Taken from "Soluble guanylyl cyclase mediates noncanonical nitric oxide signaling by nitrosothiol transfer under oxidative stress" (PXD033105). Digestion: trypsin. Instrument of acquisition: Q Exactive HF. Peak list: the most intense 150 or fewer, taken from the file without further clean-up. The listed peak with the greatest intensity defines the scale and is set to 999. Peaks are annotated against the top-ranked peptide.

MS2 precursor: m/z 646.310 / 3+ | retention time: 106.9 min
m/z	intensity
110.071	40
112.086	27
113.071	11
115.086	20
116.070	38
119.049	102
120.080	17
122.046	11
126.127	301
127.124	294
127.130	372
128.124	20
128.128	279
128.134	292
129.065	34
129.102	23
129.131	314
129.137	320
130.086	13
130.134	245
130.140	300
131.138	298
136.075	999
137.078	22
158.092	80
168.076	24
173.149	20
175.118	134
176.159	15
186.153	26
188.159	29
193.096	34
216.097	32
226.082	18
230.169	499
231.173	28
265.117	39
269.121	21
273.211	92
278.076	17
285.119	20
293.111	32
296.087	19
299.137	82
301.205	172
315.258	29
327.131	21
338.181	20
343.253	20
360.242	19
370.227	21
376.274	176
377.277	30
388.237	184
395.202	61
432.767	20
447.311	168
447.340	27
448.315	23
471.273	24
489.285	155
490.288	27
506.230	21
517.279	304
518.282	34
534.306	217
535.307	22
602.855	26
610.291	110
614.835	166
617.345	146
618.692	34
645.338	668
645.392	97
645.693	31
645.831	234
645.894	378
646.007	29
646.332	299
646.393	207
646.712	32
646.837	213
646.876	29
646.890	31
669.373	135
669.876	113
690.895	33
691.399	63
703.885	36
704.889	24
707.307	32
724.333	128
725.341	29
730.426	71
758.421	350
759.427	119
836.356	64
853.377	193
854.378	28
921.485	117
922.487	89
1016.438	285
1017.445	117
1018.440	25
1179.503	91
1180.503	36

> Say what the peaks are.
136.075 immonium Y | 230.169 intact tag | 127.130 tag reporter | 758.421 b5 | 129.137 tag reporter | 129.131 tag reporter | 517.279 b3 | 126.127 tag reporter | 130.140 tag reporter | 131.138 tag reporter | 127.124 tag reporter | 128.134 tag reporter | 1016.438 y8 | 128.128 tag reporter | 130.134 tag reporter | 853.377 y7 | 388.237 b2 | 301.205 b1 | 489.285 a3 | 175.118 y1 | 724.333 y6 | 759.427 b5 iso1 | 1017.445 y8 iso1 | 921.485 b6 | 610.291 y5 | 273.211 a1 | 1179.503 y9 | 922.487 b6 iso1 | 299.137 internal YY-CO | 158.092 y1-NH3 | 730.426 a5 | 836.356 y7-NH3 | 395.202 y3 | 265.117 internal YE-CO | 1180.503 y9 iso1 | 518.282 b3 iso1 | 293.111 internal YE | 707.307 y6-NH3 | 216.097 internal SQ | 725.341 y6 iso1 | 854.378 y7 iso1 | 231.173 intact tag iso1 | 112.086 immonium R-NH3 | 490.288 a3 iso1 | 1018.440 y8 iso2 | 137.078 immonium Y iso1 | 327.131 internal YY | 370.227 b2-H2O | 506.230 y4-NH3 | 338.181 y2 | 128.124 tag reporter | 360.242 a2

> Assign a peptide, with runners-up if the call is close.
[TMT6plex]-ASEQIYYENSQGYR 99%

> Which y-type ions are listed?
y1, y2, y3, y5, y6, y7, y8 and y9.

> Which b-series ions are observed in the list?
b1, b2, b3, b5 and b6.

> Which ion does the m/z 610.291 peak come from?
m/z 610.291 is assigned as y5, that is, the last 5 residues (SQGYR), charge 1+.